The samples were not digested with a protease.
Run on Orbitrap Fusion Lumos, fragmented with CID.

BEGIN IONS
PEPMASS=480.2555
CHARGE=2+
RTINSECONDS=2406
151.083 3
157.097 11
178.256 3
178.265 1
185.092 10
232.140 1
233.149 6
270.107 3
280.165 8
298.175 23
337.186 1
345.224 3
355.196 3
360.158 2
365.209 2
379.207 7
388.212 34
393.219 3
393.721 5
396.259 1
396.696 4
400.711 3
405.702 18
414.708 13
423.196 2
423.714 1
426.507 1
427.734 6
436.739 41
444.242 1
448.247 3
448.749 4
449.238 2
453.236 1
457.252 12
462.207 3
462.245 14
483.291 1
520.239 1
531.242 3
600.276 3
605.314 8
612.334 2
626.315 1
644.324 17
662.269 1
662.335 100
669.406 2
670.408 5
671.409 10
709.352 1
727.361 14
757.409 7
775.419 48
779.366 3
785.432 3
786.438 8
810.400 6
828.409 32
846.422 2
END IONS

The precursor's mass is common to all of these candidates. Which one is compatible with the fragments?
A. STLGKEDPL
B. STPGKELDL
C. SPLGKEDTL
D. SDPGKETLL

Answer: C (SPLGKEDTL).

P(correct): 99%
Fragment annotation: 662.335 (y6), 775.419 (y7), 436.739 (y8++), 388.212 (y7++), 828.409 (b8), 298.175 (b3), 405.702 (b8-H2O++), 644.324 (y6-H2O), 727.361 (b7), 414.708 (b8++), 157.097 (a2), 185.092 (b2), 605.314 (y5), 280.165 (b3-H2O), 757.409 (y7-H2O), 379.207 (y7-H2O++), 810.400 (b8-H2O), 233.149 (y2), 427.734 (y8-H2O++), 355.196 (b4), 612.334 (b6), 337.186 (b4-H2O), 709.352 (b7-H2O), 483.291 (b5), 396.259 (int(PLGK))